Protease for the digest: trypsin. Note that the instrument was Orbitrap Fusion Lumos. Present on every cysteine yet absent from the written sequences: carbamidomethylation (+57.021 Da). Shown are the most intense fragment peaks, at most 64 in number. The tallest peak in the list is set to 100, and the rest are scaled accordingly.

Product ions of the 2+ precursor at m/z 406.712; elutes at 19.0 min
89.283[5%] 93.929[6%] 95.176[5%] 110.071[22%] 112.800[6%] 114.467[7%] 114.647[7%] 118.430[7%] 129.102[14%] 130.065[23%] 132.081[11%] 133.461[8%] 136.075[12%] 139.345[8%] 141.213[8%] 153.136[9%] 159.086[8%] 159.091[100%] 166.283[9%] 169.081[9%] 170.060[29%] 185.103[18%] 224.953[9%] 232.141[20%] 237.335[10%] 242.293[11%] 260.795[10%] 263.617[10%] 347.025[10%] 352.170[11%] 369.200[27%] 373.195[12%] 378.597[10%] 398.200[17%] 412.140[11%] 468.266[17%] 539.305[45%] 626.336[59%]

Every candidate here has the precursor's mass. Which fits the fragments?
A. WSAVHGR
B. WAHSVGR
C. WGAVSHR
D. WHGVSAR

The peptide is WSAVHGR (A). Tally of matched b and y ions: 5 for A, 2 for B, 1 for C and 1 for D.

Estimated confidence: near certain
Fragment matches: 110.071 [immonium H] | 159.091 [immonium W] | 232.141 [y2] | 352.170 [y3-NH3] | 369.200 [y3] | 398.200 [precursor-NH3(2+)] | 468.266 [y4] | 539.305 [y5] | 626.336 [y6]